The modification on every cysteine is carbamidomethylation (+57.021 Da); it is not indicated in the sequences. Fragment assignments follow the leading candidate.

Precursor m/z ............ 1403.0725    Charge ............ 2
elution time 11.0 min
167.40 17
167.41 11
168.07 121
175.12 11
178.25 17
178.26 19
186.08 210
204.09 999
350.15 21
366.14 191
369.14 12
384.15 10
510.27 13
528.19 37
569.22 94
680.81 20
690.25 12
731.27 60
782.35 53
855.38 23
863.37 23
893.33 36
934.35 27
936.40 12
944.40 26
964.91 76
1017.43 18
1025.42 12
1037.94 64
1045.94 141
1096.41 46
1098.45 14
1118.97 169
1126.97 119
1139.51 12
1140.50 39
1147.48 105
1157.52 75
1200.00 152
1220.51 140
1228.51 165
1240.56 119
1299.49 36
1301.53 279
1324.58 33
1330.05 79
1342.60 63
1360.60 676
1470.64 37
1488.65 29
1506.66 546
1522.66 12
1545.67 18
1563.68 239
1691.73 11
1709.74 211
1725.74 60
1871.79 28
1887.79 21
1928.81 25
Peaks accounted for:
HexNAc oxonium: 204.09
Y1+: 1360.60
Y1+Fuc+: 1506.66
Y2+: 1563.68
Y2+Fuc+: 1709.74
HexNAc-H2O oxonium: 186.08
HexHexNAc oxonium: 366.14
HexNAc-2H2O oxonium: 168.07
Y0+: 1157.52
Y3+: 1725.74
Y2++: 782.35
Hex2HexNAc oxonium: 528.19
Y4++: 944.40
Y2+Fuc++: 855.38
Y3++: 863.37
Y4+: 1887.79
Y1++: 680.81
y4+: 510.27
Y5++: 1025.42
b3-H2O+: 369.14
y1+: 175.12
ID: EEQFN(+1647.61)STFR - 0.90
Mods: an N-glycan of composition HexNAc5Hex3Fuc1 on N5 | Share of listed intensity explained: 60% | Bond coverage: 2 of 8 | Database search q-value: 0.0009 | Protein match: Immunoglobulin heavy constant gamma 2 (IGHG2, P01859) | Taxon: Homo sapiens | Measured neutral mass: 2804.130 Da | Residues whose order the peaks leave open: E1-N5, S6-F8

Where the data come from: The sample was taken from Homo sapiens. The peptides come from proteins digested with trypsin. How were the spectra acquired? On Orbitrap Fusion Lumos, using HCD.